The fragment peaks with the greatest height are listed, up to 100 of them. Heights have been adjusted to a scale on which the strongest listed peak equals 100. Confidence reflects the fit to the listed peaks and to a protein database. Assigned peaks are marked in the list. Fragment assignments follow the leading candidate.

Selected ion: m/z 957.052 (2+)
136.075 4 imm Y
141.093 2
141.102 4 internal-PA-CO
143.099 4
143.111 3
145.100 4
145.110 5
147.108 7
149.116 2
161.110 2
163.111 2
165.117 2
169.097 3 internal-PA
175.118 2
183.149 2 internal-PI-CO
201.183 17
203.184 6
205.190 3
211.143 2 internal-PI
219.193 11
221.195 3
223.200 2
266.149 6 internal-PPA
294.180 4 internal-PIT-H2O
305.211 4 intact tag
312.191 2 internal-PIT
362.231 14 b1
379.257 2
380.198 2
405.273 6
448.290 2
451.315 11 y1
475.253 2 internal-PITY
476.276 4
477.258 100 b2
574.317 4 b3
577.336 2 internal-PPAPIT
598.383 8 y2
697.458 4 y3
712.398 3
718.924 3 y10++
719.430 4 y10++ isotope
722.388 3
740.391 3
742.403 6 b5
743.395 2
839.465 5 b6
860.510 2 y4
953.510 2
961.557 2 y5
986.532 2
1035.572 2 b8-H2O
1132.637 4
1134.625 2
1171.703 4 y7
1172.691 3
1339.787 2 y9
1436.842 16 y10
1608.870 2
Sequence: (itraq8)-GDPPAPITYVFK(itraq8) 99%
Modifications: an iTRAQ 8-plex tag on the N-terminus and an iTRAQ 8-plex tag on K12
Molecular formula: C77[13C]14H141N19[15N]2O23
Calculated mass: 1912.0920 Da
Share of listed intensity explained: 65%
Bonds covered: 10 of 11
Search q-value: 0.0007
Neutral mass: 1912.089 Da

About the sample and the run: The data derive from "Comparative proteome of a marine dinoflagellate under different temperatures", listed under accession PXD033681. The sample originates from Prorocentrum donghaiense. Enzyme used for proteolysis: trypsin. Data were collected with HCD fragmentation on Q Exactive.